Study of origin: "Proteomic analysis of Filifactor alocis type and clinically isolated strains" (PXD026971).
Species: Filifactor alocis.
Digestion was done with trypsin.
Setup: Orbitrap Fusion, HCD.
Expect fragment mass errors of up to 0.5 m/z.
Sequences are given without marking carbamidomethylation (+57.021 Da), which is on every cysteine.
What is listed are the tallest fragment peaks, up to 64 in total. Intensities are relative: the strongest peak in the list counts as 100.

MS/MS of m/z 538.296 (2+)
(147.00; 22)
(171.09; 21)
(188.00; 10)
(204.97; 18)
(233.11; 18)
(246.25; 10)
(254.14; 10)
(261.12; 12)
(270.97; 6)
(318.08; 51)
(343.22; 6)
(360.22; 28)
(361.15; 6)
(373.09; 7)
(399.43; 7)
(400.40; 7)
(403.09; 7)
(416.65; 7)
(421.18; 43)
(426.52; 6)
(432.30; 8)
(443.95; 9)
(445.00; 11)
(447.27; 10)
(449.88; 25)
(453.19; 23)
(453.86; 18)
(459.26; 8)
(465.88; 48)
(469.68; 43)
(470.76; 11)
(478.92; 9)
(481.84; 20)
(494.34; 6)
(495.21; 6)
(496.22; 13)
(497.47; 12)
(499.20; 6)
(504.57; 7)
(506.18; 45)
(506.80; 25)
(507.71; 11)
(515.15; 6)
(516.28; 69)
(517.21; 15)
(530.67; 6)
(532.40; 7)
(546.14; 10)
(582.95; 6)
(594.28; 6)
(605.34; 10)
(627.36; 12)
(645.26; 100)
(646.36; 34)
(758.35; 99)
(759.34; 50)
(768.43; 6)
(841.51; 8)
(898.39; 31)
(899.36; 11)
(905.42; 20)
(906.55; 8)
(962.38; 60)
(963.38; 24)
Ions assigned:
- 645.26: y6
- 758.35: y7
- 516.28: y5
- 962.38: y9
- 318.08: b3
- 759.34: y7 isotope
- 646.36: y6 isotope
- 360.22: y3
- 963.38: y9 isotope
- 453.19: y8++
- 147.00: y1
- 171.09: b2
- 905.42: y8
- 481.84: y9++
- 517.21: y5 isotope
- 246.25: y2
- 906.55: y8 isotope
- 459.26: y4
- 403.09: a4
- 343.22: y3-NH3
- 361.15: y3 isotope
- 499.20: y5-NH3
What it could be:
- LGM[Oxidation]LEGVNVK [99%]
Matched intensity: 54%
Bond coverage: 9 of 9
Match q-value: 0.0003
Taxon: Filifactor alocis
Stretches of unproven order: none